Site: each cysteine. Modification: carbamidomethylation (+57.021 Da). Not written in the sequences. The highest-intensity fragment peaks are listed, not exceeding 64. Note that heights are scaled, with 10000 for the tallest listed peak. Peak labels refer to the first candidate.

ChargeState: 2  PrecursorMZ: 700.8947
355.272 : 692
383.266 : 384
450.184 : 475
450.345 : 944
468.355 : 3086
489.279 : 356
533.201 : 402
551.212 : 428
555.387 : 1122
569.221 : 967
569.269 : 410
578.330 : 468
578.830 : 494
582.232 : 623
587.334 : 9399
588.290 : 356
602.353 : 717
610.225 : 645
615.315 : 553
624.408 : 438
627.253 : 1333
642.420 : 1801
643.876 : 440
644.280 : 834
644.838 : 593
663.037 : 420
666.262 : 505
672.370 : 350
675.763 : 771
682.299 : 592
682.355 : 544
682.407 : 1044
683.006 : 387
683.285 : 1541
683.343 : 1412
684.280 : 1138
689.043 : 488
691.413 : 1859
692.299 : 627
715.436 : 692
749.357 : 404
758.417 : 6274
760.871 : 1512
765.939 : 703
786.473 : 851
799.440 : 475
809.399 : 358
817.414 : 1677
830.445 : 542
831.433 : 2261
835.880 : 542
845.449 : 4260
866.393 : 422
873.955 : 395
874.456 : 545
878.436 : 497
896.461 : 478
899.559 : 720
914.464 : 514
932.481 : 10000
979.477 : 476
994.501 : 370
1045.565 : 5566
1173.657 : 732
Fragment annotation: {"602.353": "y5", "715.436": "y6", "786.473": "y7", "899.559": "y8", "615.315": "b5", "799.440": "b7", "914.464": "b8", "896.461": "b8-H2O"}
Best candidate: MELQLAIDLLNK - fairly confident
PTMs: none
Mass error: +0.3 ppm
Backbone bonds with an ion: 5 of 11
Taxon: Staphylococcus aureus
Residues the ladder does not order: M1-Q4, L9-K12

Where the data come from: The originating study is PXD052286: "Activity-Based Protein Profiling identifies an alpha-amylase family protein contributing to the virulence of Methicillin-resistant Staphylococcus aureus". The sample analysed here came from Staphylococcus aureus. Activity-based protein profiling was used to find active retaining glycosidases in methicillin-resistant Staphylococcus aureus as possible drug targets. Live USA300 JE2 cells were labelled with a cocktail of three biotinylated glycosidase probes or with DMSO vehicle, in three biological replicates, and the probe-bound proteins were enriched on streptavidin and identified by LC-MS/MS. Candidate enzymes were then tested by CRISPRi silencing for growth, biofilm formation and virulence. Sample details: strain: USA300 JE2; material: cells; medium: tryptic soy agar with 100 mM MgCl2; time: 24 h growth; extract: streptavidin enrichment of probe-labelled proteins. Proteins were digested with trypsin. Tandem mass spectra were obtained on LTQ Orbitrap by means of CID fragmentation.